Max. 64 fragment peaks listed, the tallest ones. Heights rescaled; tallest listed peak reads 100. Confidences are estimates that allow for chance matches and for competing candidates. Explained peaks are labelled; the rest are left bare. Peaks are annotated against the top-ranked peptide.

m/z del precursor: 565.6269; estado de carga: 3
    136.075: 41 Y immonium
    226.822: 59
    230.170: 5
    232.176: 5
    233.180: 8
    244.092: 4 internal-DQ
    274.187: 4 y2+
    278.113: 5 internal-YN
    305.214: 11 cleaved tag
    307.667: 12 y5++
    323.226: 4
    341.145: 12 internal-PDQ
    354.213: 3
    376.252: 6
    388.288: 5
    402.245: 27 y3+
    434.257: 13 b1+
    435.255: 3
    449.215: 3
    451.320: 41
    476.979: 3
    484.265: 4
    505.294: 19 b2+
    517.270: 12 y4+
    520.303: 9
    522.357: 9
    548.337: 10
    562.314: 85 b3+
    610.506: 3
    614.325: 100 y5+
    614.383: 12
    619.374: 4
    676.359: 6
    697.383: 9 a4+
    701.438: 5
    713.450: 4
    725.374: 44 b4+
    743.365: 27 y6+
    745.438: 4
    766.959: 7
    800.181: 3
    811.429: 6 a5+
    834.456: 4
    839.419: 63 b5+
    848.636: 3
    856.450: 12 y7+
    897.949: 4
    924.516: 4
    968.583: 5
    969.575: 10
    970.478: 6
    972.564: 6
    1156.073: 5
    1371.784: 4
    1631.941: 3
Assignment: [+304.2071]-EAGYNIEPDQVR
Reliability: 99%
Modified residues: a TMTpro tag on the N-terminus
Molecular formula: C67[13C]7H116N18[15N]2O25
Intensity explained: 64%
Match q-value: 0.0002

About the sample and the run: The digesting enzyme was trypsin. Acquisition was done on Orbitrap Fusion Lumos.